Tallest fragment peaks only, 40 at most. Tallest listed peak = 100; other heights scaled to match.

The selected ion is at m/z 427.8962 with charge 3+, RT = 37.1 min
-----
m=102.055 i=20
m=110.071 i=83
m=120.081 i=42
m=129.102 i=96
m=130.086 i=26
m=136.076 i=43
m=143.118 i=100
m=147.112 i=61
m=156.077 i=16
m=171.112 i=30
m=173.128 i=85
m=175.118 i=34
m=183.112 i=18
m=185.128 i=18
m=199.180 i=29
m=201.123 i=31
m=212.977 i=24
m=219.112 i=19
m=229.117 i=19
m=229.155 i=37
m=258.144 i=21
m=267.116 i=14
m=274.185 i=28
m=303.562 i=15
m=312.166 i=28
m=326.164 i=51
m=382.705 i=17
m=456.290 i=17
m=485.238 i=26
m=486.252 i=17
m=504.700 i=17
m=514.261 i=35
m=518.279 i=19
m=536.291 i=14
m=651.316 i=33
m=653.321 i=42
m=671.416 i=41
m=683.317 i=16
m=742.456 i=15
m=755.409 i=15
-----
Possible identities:
1. DREIHILEEK [90%]
Theoretical neutral mass: 1280.6725 Da
Error: -4.4 ppm
Explained intensity: 36%
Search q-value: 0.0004
Protein: Golgin A4 (GOLGA4, A0A3Q1N365)
Position in protein: 1733-1742
Taxon: Bos taurus
Observed mass: 1280.667 Da
Peaks accounted for: 102.055 [immonium E], 110.071 [immonium H], 129.102 [y1-H2O], 130.086 [y1-NH3], 147.112 [y1], 258.144 [y2-H2O], 326.164 [b5(2+)], 382.705 [b6(2+)], 514.261 [b4], 518.279 [y4], 536.291 [int(REIH)], 651.316 [b5]

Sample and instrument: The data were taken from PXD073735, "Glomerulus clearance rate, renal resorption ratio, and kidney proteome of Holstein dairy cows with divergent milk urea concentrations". The sample analysed here came from Bos taurus. Recorded for this sample: strain: German Holstein; material: kidney cortex and medulla; medium: total mixed ration, 15% crude protein. The digesting enzyme was trypsin. The data come from Q Exactive HF.